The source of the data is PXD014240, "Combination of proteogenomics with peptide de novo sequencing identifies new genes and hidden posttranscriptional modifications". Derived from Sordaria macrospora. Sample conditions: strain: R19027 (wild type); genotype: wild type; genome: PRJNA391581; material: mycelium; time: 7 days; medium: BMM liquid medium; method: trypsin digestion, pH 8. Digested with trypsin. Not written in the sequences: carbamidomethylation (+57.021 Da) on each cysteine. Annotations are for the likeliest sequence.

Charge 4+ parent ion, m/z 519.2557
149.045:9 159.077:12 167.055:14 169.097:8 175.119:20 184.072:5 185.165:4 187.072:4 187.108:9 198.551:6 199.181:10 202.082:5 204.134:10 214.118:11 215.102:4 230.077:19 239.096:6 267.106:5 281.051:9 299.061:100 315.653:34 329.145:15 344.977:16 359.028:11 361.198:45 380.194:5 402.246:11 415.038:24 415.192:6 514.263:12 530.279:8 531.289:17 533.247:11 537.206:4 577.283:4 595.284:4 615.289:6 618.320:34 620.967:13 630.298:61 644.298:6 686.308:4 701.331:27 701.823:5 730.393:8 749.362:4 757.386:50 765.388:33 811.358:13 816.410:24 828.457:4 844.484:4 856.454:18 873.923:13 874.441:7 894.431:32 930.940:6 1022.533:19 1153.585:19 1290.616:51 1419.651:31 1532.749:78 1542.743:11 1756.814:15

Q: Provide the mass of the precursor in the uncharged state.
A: 2072.994 Da, i.e. (m/z − 1.00728) × 4.

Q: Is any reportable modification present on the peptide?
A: No modifications to list.

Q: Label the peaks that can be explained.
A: y1 +R at 175.119 | y3 +QV at 402.246 | y4 +E at 531.289 | y5 +S at 618.320 | y6 +F at 765.388 | y7 +E at 894.431 | y8 +K at 1022.533 | y9++ +M at 577.283 | y10 +H at 1290.616 | y11 +E at 1419.651 | y12 +L at 1532.749 | y13++ +V at 816.410 | y14++ +D at 873.923 | y15++ +N at 930.940 | y15+++ at 620.967 | b3 +GGV at 214.118 | y4-NH3 at 514.263 | y11-H2O++ at 701.331 | y11-NH3++ at 701.823 | internal-DV-CO at 187.108 | internal-ND-CO at 202.082 | internal-DV at 215.102 | internal-ND at 230.077 | internal-EH at 267.106 | internal-VND at 329.145 | internal-LEH at 380.194

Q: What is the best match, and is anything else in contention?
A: GGVNDVLEHMKEFSEQVR, probability 99%

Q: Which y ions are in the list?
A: y1, y3, y4, y5, y6, y7, y8, y9, y10, y11, y12, y13, y14 and y15.